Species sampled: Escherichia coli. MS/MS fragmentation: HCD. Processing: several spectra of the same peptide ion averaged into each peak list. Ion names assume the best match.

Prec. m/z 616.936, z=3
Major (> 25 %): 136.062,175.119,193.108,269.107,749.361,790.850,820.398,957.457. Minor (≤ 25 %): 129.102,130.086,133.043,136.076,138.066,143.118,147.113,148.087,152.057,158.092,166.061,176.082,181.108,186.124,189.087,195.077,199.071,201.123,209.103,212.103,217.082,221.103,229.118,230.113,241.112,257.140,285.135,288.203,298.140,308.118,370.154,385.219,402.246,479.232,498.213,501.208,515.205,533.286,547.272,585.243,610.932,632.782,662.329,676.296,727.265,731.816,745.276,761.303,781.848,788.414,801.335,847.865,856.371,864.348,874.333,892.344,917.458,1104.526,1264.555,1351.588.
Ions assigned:
* 175.12 = y1
* 288.20 = y2
* 402.25 = y3
* 533.29 = y4
* 662.33 = y5
* 749.36 = y6
* 820.40 = y7
* 957.46 = y8
* 479.23 = y8^2
* 1104.53 = y9
* 1264.56 = y10
* 632.78 = y10^2
* 1351.59 = y11
* 676.30 = y11^2
* 790.85 = y13^2
* 856.37 = y14^2
* 269.11 = b2
* 370.15 = b3
* 498.21 = b4
* 585.24 = b5
* 745.28 = b6
* 892.34 = b7
* 515.21 = b8^2
* 158.09 = y1-NH3
* 385.22 = y3-NH3
* 731.82 = y12-NH3^2
* 781.85 = y13-H2O^2
* 847.87 = y14-NH3^2
* 727.27 = b6-H2O
* 874.33 = b7-H2O
* 241.11 = a2
* 864.35 = a7
* 610.93 = precursor-H2O^3
* 181.11 = int. HA-CO
* 189.09 = int. SE-CO
* 199.07 = int. SE-H2O
* 209.10 = int. HA
* 212.10 = int. TQ-H2O
* 217.08 = int. SE
* 230.11 = int. TQ
* 257.14 = int. FH-CO
* 285.14 = int. FH
* 133.04 = immonium C(cam)
Match: HMTQSC[+57.0215]FHASEMNLR
Certainty: high
Share of listed intensity explained: 68%; Cleavages seen: 14 of 14; Order taken from the database: none